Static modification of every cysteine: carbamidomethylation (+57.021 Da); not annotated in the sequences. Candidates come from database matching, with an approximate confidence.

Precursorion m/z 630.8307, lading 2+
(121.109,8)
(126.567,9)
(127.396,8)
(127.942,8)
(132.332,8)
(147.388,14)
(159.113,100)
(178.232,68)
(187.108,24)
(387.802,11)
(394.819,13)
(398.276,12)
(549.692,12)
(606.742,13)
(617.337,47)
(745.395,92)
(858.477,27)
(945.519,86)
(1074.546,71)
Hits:
1) SVESLQTNVQR | very strong
PTMs: none | Molecular formula: C51H89N17O20 | Calculated mass: 1259.6470 Da | Matched intensity: 71% | Source protein: 60S ribosomal protein L13 (LOC113497028, A0A7E5VV98) | Residues: 105-115 | Order not fixed by the main ion series: S1-V2, T7-R11
Labelled peaks:
- 617.337: y5
- 745.395: y6
- 858.477: y7
- 945.519: y8
- 1074.546: y9
- 187.108: b2
- 159.113: a2

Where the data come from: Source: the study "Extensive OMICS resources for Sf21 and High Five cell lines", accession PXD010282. The study covers Spodoptera frugiperda and Trichoplusia ni. Recorded for this sample: strain: High Five; material: cells; extract: tryptic peptides, high pH reversed-phase prefractionated; method: MaxQuant Andromeda peak list, HCD FTMS. Enzyme used for proteolysis: trypsin. Fragments with a clear isotope pattern were recalculated as singly charged ions.